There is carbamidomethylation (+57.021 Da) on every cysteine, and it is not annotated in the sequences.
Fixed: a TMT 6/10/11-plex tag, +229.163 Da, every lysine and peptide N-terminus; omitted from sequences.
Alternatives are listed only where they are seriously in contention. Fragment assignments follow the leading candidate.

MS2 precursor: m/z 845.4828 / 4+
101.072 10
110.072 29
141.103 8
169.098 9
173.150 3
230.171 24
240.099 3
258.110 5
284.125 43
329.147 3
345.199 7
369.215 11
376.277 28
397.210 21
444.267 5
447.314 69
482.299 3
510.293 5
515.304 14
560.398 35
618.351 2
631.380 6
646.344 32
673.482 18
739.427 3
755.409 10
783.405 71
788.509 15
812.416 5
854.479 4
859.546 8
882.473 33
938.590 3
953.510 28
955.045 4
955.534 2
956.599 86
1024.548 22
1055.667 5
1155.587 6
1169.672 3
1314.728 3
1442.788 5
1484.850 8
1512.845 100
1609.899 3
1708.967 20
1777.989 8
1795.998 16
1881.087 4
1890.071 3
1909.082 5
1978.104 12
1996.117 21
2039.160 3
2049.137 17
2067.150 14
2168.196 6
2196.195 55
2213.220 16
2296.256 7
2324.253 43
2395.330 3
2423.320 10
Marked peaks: 101.072 -> Q immonium, 110.072 -> H immonium, 141.103 -> internal PA-CO, 169.098 -> internal PA, 230.171 -> whole tag, 240.099 -> internal EQ-H2O, 258.110 -> internal EQ, 284.125 -> internal PAD, 329.147 -> internal AEQ, 345.199 -> b1, 376.277 -> y1, 397.210 -> internal PADL, 444.267 -> b2, 447.314 -> y2, 510.293 -> internal PADLI, 515.304 -> b3, 560.398 -> y3, 618.351 -> a4, 631.380 -> internal AAMK, 646.344 -> b4, 673.482 -> y4, 755.409 -> a5, 783.405 -> b5, 788.509 -> y5, 854.479 -> a6, 859.546 -> y6, 882.473 -> b6, 938.590 -> y7-H2O, 953.510 -> b7, 955.045 -> b14++, 956.599 -> y7, 1024.548 -> b8, 1055.667 -> y8, 1155.587 -> b9, 1169.672 -> y18-NH3++, 1484.850 -> a10, 1512.845 -> b10, 1609.899 -> b11, 1708.967 -> b12, 1777.989 -> b13-H2O, 1795.998 -> b13, 1881.087 -> a14, 1909.082 -> b14, 1978.104 -> b15-H2O, 1996.117 -> b15, 2039.160 -> a16, 2049.137 -> b16-H2O, 2067.150 -> b16, 2168.196 -> a17, 2196.195 -> b17, 2296.256 -> a18, 2324.253 -> b18, 2395.330 -> a19, 2423.320 -> b19
What it could be:
  DVAMHVAAMKPVSLSAEQVPADLIAK (confidence 99%)
Mods: only the fixed ones; Bonds covered: 25 of 25; Protein: Elongation factor Ts (tsf, Q0KA17); Protein's organism: Cupriavidus necator; Observed mass: 3377.902 Da

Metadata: Organism: Cupriavidus necator H16. Recorded for this sample: strain: H16; material: cells. Enzymatic digestion was performed using trypsin. Data were collected on Q Exactive. Processing: isotope clusters collapsed and converted to charge 1; other peaks left as measured.